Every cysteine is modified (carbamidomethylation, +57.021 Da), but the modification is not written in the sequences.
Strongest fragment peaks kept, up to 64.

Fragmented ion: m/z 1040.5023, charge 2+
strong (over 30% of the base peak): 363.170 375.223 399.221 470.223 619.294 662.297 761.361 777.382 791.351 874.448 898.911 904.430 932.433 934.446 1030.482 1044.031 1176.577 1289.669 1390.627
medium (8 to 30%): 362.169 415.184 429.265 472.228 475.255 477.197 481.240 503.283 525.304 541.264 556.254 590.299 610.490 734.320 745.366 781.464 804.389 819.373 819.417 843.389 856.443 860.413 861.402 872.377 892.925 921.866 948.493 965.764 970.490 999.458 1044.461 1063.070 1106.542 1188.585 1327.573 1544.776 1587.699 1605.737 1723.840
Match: FVDISKEDLELGDEDEVK
Reliability: 99%
Calculated monoisotopic mass: 2078.9896 Da; Precursor mass error: +0.2 ppm; Backbone bonds with an ion: 10 of 17; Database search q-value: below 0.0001; Residues whose order the peaks leave open: F1-D3, S5-K6, L9-E10, E14-D15, E16-K18
Fragment matches: 375.22 = y3; 619.29 = y5; 734.32 = y6; 791.35 = y7; 904.43 = y8; 1390.63 = y12; 1605.74 = y14; 362.17 = b3; 475.26 = b4; 819.42 = b7; 934.45 = b8; 1176.58 = b10; 1289.67 = b11; 415.18 = int. ELGD

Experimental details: organism=Arabidopsis thaliana. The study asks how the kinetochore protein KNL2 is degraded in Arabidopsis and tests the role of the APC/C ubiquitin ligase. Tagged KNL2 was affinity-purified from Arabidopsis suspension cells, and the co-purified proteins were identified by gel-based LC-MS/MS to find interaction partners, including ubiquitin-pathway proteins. Conditions of this sample: extract: IgG bead affinity purification, in-gel tryptic digest. Proteins were proteolysed with trypsin. Data acquired on maXis.